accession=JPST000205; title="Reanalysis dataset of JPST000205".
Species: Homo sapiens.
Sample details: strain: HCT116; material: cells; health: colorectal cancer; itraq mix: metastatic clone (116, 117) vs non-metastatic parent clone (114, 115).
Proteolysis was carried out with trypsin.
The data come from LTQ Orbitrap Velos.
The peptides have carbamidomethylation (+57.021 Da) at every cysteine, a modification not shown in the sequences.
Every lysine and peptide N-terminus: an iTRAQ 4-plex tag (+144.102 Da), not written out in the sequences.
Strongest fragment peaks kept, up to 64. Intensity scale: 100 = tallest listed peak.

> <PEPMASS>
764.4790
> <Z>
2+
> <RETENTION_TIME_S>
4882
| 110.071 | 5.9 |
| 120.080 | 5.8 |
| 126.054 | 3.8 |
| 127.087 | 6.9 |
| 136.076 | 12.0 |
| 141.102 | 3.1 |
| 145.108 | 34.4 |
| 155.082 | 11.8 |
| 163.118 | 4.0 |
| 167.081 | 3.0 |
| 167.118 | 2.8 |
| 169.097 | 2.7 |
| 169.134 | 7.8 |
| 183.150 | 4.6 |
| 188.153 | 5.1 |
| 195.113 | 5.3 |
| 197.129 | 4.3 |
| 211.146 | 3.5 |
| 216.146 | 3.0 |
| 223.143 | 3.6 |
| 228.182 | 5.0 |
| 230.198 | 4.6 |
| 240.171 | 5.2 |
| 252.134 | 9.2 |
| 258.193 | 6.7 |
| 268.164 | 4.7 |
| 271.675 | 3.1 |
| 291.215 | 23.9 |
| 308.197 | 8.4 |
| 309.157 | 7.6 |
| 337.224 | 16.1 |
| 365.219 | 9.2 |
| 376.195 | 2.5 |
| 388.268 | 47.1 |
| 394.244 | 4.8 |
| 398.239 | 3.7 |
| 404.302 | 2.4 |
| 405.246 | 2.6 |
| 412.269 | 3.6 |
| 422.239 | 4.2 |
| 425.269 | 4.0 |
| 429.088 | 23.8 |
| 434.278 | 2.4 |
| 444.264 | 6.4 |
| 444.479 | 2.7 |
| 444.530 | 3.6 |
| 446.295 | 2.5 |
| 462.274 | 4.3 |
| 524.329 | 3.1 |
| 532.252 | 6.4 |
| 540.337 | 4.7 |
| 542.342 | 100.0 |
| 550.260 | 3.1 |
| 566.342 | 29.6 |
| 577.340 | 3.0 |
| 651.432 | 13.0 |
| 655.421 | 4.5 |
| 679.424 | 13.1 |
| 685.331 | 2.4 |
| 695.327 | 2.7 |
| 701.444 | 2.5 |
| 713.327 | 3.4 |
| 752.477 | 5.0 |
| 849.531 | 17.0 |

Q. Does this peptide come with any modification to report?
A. None to report.

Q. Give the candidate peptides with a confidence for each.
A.
  LGPPGLPPLPGPK, probability 99%

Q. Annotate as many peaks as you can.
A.
127.087: internal GP-CO
145.108: tag ion
155.082: internal GP
167.118: internal PP-CO
183.150: internal LP-CO
195.113: internal PP
211.146: internal LP
230.198: a1
252.134: internal GPP
258.193: b1
268.164: internal PGL
291.215: y1
308.197: internal LPP
309.157: internal GPPG
365.219: internal PPGL
388.268: y2
412.269: b3
425.269: y7 2+
462.274: internal PPGLP
524.329: y4-H2O
542.342: y4
566.342: b5
651.432: a6
655.421: y5
679.424: b6
752.477: y6
849.531: y7